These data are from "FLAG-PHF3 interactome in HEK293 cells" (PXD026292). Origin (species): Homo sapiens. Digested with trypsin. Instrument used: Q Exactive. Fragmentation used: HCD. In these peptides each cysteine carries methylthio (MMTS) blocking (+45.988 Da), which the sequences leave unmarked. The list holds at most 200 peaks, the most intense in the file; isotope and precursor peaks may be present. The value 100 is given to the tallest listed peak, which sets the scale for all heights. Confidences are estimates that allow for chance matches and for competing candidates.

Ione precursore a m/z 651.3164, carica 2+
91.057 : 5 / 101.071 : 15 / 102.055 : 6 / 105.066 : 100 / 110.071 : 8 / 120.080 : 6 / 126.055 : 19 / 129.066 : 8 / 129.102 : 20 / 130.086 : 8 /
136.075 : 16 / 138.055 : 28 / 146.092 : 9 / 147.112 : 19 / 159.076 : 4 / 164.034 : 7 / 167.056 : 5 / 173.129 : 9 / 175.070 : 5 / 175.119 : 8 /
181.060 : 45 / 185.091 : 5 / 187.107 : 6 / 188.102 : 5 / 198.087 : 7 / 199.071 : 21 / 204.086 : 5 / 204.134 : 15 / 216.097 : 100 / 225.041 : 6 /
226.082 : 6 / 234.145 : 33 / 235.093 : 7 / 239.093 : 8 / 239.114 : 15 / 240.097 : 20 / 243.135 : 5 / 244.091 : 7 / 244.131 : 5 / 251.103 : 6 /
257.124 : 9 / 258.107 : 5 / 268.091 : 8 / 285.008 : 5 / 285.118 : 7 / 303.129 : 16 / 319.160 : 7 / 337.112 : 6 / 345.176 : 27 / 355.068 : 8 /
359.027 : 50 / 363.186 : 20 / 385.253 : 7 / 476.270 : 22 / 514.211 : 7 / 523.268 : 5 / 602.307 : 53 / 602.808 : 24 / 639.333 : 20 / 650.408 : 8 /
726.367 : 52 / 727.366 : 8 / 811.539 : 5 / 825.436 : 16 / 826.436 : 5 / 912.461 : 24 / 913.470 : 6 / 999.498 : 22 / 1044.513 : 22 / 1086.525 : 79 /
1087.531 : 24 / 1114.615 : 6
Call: SQSSSVSYLESK (99%)
Modifications: none
Formula: C54H88N14O23
Calculated mass: 1300.6147 Da
Bond coverage: 10 of 11
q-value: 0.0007
Source protein: PHD finger protein 3 (PHF3, Q92576)
Marked peaks:
  101.071 Imm-Q
  102.055 Imm-E
  129.102 y1-H2O
  130.086 y1-NH3
  136.075 Imm-Y
  147.112 y1
  175.070 internal-SS
  187.107 internal-SV
  188.102 a2
  198.087 b2-H2O
  199.071 b2-NH3
  216.097 b2
  234.145 y2
  243.135 internal-LE
  251.103 internal-SY
  285.118 b3-H2O
  303.129 b3
  345.176 y3-H2O
  363.186 y3
  476.270 y4
  639.333 y5
  726.367 y6
  727.366 y6 isotope
  825.436 y7
  826.436 y7 isotope
  912.461 y8
  913.470 y8 isotope
  999.498 y9
  1086.525 y10
  1087.531 y10 isotope